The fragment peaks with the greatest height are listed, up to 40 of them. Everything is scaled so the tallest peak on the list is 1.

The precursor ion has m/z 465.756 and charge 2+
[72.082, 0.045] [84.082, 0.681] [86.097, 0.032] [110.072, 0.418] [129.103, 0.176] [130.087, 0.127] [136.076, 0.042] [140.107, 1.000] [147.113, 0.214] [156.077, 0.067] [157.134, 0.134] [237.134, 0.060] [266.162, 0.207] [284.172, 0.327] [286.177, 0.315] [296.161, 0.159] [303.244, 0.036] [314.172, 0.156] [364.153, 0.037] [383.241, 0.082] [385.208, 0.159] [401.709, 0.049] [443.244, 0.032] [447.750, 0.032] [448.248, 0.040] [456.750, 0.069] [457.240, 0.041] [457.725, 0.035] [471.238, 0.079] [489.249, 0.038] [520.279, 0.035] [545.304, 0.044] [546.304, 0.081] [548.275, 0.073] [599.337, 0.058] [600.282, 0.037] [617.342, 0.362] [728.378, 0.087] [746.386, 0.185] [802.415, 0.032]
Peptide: K(prop)EAYVHK (confidence 0.80); or (prop)-KEAYVHK (confidence 0.05)
The site of the modification is ambiguous.
Assignments (first sequence):
[72.082, 0.045][immonium V] [84.082, 0.681][immonium K-NH3] [86.097, 0.032][unknown] [110.072, 0.418][immonium H] [129.103, 0.176][y1-H2O] [130.087, 0.127][y1-NH3] [136.076, 0.042][immonium Y] [140.107, 1.000][unknown] [147.113, 0.214][y1] [156.077, 0.067][unknown] [157.134, 0.134][a1] [237.134, 0.060][int VH] [266.162, 0.207][y2-H2O] [284.172, 0.327][y2] [286.177, 0.315][a2] [296.161, 0.159][b2-H2O] [303.244, 0.036][unknown] [314.172, 0.156][b2] [364.153, 0.037][int EAY] [383.241, 0.082][y3] [385.208, 0.159][b3] [401.709, 0.049][unknown] [443.244, 0.032][unknown] [447.750, 0.032][unknown] [448.248, 0.040][unknown] [456.750, 0.069][precursor-H2O++] [457.240, 0.041][precursor-NH3++] [457.725, 0.035][unknown] [471.238, 0.079][int AYVH] [489.249, 0.038][unknown] [520.279, 0.035][a4] [545.304, 0.044][unknown] [546.304, 0.081][y4] [548.275, 0.073][b4] [599.337, 0.058][unknown] [600.282, 0.037][unknown] [617.342, 0.362][y5] [728.378, 0.087][y6-H2O] [746.386, 0.185][y6] [802.415, 0.032][unknown]

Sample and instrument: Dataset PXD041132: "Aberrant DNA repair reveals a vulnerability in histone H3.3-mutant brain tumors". Sample organism: Homo sapiens. The study asks how pediatric glioma histone H3.3 mutations (K27M, G34R, G34V) affect histone modifications alongside aberrant DNA repair. U2OS cells expressing SNAP-tagged wild-type or mutant H3.3 were extracted, and histone bands were profiled for post-translational modifications by label-free LC-MS/MS, with solvent blanks included. The sample: strain: U2OS; material: cells (histone gel bands from total extract). Proteins were cut into peptides with trypsin. Fragmentation: HCD; instrument: Q Exactive HF.